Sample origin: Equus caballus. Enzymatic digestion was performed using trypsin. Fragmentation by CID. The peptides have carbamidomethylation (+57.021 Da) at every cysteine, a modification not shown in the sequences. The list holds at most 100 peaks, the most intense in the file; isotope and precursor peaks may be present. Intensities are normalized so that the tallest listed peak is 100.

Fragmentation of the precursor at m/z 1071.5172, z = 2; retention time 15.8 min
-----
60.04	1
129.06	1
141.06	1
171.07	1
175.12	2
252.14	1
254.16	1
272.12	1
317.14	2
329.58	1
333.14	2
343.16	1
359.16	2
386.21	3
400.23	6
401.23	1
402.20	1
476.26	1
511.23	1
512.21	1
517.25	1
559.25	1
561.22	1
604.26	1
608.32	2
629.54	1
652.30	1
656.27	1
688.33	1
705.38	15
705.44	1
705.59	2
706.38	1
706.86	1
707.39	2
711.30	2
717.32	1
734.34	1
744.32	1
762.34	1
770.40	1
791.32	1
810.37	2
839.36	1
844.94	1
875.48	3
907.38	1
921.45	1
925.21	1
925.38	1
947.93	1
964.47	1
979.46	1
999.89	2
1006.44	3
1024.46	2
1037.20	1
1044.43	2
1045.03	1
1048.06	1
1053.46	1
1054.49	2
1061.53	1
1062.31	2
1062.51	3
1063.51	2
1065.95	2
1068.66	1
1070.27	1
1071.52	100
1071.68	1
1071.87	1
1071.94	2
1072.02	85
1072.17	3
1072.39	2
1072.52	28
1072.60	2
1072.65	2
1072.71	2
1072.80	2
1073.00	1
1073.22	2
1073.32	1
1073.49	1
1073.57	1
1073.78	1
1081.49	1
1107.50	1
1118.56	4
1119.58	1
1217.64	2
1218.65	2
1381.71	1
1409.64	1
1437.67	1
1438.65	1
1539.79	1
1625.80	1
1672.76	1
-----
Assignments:
175.12: y1
333.14: internal-ASSS
343.16: internal-VGGE
359.16: b4
400.23: y3
401.23: y3 isotope
604.26: b7
608.32: y5
705.38: y6
706.38: y6 isotope
734.34: a9
744.32: b9-18
762.34: b9
875.48: y8
907.38: b10-18
925.38: b10
964.47: y20^2
1006.44: b11-18
1024.46: b11
1061.53: y10
1062.51: prec-18^2
1071.52: prec^2
1081.49: b12
1118.56: y11
1119.58: y11 isotope
1217.64: y12
1218.65: y12 isotope
1437.67: b16
1625.80: y16
Shortlist:
#1 DVSGASSSAYVGGEGIPHAPQR 0.99
Formula: C90H140N28O33
Theoretical neutral mass: 2141.0138 Da
Protein: Golgi associated RAB2B interactor family member 3 (GARIN3, A0A9L0SY79)
Measured neutral mass: 2141.020 Da
Order not fixed by the main ion series: D1-V2, S3-G4, A5-S6, S8-A9, G13-E14, G15-I16, H18-A19, P20-Q21